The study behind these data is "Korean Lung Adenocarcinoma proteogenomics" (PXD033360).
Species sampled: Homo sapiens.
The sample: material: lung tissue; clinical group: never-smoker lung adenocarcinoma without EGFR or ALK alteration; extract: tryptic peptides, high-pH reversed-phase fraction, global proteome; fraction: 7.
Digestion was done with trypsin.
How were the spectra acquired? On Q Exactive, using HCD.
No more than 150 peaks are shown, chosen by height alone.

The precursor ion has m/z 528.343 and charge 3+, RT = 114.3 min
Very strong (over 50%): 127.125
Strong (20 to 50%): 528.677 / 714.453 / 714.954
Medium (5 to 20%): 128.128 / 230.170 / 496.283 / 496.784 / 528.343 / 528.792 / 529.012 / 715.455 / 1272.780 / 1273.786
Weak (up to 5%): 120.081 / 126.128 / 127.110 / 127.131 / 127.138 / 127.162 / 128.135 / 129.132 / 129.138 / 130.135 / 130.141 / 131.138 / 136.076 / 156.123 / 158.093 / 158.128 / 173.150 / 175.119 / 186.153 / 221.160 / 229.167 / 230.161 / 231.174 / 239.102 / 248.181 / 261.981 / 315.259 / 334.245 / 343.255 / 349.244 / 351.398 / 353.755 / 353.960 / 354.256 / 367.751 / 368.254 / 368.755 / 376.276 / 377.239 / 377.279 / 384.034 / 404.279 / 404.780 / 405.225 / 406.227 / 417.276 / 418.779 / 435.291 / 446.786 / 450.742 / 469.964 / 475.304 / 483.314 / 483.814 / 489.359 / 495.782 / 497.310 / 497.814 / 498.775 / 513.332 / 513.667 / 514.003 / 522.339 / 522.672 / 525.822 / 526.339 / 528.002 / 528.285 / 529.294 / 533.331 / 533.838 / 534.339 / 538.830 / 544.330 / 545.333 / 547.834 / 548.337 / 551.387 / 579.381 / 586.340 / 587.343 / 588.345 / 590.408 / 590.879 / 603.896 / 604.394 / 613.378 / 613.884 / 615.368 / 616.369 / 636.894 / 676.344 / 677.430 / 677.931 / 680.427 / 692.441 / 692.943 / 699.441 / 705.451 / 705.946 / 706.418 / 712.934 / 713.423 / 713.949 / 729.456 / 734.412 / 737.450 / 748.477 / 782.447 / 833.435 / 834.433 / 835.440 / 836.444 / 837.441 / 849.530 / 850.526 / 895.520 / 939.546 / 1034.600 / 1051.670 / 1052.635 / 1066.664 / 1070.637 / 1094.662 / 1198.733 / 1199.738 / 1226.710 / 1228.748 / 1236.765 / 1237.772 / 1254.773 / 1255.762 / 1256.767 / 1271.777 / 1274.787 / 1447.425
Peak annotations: imm F 120.081 | tag reporter 126.128 | tag reporter 127.125 | tag reporter 127.131 | tag reporter 127.138 | tag reporter 128.128 | tag reporter 128.135 | tag reporter 129.132 | tag reporter 129.138 | tag reporter 130.135 | tag reporter 130.141 | tag reporter 131.138 | tag ion 230.170 | tag ion 13C 231.174 | a1 349.244 | b2++ 367.751 | b2++ 13C 368.254 | b2++ 13C2 368.755 | y1 376.276 | b1 377.239 | y1 13C 377.279 | b4++ 446.786 | y2 489.359 | b5++ 497.310 | b5++ 13C 497.814 | precursor-H2O+++ 522.339 | precursor-H2O+++ 13C 522.672 | precursor+++ 528.343 | precursor+++ 13C 528.677 | precursor+++ 13C2 529.012 | b6-H2O++ 538.830 | b6++ 547.834 | b6++ 13C 548.337 | y3 590.408 | y7++ 603.896 | y7++ 13C 604.394 | y5 748.477 | y6 849.530 | y6 13C 850.526 | a6 1066.664 | b6 1094.662
Peptide matches:
  [+229.1629]-FK[+229.1629]TGTTLK[+229.1629] (prob. 90%)
Formula: C65[13C]12H130N13[15N]3O18 | Cleavages seen: 7 of 7 | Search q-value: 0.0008 | Protein match: C4b-binding protein alpha chain (C4BPA, P04003) | Taxon: Homo sapiens